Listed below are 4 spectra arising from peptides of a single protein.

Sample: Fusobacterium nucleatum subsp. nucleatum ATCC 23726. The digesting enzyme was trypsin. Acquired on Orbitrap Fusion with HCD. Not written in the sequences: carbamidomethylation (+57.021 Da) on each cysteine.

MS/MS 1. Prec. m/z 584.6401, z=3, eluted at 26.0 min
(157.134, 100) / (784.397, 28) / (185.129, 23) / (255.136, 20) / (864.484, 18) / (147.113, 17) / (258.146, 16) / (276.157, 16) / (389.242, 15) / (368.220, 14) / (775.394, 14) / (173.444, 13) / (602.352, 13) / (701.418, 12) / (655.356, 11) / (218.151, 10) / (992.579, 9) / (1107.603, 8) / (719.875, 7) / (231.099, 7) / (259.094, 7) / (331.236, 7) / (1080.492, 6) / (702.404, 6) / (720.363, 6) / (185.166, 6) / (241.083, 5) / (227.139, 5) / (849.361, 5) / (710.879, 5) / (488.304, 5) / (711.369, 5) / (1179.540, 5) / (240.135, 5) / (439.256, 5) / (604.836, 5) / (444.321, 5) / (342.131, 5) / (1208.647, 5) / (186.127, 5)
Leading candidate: AIEETTDKYVNVLEK - very high, 99%
Peak labels: 147.113 y1, 157.134 a2, 185.129 b2, 231.099 int. ET, 241.083 int. EE-18, 258.146 y2-18, 259.094 int. EE, 276.157 y2, 389.242 y3, 488.304 y4, 602.352 y5, 604.836 y10(2+), 655.356 y11(2+), 701.418 y6, 710.879 y12-18(2+), 711.369 y12-17(2+), 719.875 y12(2+), 775.394 y13-18(2+), 784.397 y13(2+), 864.484 y7, 992.579 y8, 1107.603 y9, 1208.647 y10

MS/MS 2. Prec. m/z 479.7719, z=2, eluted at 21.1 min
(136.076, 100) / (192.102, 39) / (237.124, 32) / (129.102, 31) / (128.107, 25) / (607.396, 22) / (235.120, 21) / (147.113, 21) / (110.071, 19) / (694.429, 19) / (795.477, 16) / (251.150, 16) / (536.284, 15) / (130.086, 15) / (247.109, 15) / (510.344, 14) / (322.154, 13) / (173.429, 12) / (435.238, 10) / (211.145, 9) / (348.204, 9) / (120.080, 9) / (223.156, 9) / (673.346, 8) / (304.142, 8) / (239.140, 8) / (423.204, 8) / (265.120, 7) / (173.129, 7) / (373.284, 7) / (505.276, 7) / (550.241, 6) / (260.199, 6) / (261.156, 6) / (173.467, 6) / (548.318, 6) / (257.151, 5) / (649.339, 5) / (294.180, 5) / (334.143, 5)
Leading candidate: YTSPHILK - very high, 99%
Peak labels: 110.071 imm(H), 129.102 y1-18, 130.086 y1-17, 136.076 imm(Y), 147.113 y1, 223.156 int. HI-28, 235.120 int. PH, 237.124 a2, 247.109 b2-18, 251.150 int. HI, 260.199 y2, 265.120 b2, 304.142 int. SPH-18, 322.154 int. SPH, 334.143 b3-18, 348.204 int. PHI, 373.284 y3, 423.204 int. TSPH, 435.238 int. SPHI, 510.344 y4, 607.396 y5, 694.429 y6, 795.477 y7

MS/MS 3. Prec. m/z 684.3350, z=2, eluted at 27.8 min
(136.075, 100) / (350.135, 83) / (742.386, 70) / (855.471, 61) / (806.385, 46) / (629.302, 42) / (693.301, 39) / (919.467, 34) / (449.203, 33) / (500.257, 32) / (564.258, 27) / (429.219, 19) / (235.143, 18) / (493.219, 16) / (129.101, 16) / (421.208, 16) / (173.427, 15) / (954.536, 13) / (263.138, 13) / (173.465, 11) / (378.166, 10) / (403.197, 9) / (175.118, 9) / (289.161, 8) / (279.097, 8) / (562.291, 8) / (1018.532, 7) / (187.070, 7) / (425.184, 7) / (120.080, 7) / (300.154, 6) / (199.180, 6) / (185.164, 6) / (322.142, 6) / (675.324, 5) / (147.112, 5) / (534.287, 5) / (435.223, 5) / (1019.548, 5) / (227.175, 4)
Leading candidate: ADYVILEAGM[Oxidation]GGR - very high, 99%
Peak labels: 136.075 imm(Y), 175.118 y1, 187.070 b2, 199.180 int. IL-28, 227.175 int. IL, 235.143 int. YV-28, 263.138 int. YV, 279.097 int. DY, 289.161 y3, 322.142 a3, 350.135 b3, 378.166 int. DYV, 421.208 a4, 429.219 y5-64, 449.203 b4, 493.219 y5, 500.257 y6-64, 562.291 b5, 564.258 y6, 629.302 y7-64, 675.324 p-18(2+), 693.301 y7, 742.386 y8-64, 806.385 y8, 855.471 y9-64, 919.467 y9, 954.536 y10-64, 1018.532 y10

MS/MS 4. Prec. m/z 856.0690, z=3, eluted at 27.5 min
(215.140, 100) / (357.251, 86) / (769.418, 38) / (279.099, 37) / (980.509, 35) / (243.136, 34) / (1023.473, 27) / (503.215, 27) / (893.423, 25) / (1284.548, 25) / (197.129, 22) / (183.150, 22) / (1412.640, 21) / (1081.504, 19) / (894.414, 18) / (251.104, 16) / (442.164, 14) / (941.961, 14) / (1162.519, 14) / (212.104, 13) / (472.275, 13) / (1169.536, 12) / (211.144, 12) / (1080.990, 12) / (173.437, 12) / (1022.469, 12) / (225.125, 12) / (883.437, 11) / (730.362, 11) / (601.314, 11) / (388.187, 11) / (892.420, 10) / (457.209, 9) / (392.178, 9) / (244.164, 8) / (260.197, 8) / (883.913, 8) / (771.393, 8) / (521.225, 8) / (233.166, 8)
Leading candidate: ELYDYVENKKDFEYEEDPIK - very high, 99%
Peak labels: 183.150 int. PI-28, 211.144 int. PI, 215.140 a2, 225.125 b2-18, 243.136 b2, 251.104 int. YD-28, 260.197 y2, 279.099 int. YD, 357.251 y3, 388.187 b3-18, 392.178 int. LYD, 472.275 y4, 503.215 b4-18, 521.225 b4, 601.314 y5, 730.362 y6, 883.913 y14-17(2+), 892.420 y14(2+), 893.423 y7, 941.961 y15(2+), 1022.469 y8, 1023.473 y16(2+), 1080.990 y17(2+), 1162.519 y18(2+), 1169.536 y9, 1284.548 y10, 1412.640 y11

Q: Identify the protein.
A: Dihydrofolate synthase/folylpolyglutamate synthase (folC, D5RA58).

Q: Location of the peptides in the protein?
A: YTSPHILK (75-82), ADYVILEAGMGGR (136-148), AIEETTDKYVNVLEK (206-220), ELYDYVENKKDFEYEEDPIK (365-384).

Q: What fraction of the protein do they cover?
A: In residues: 56 of 415, or 13%.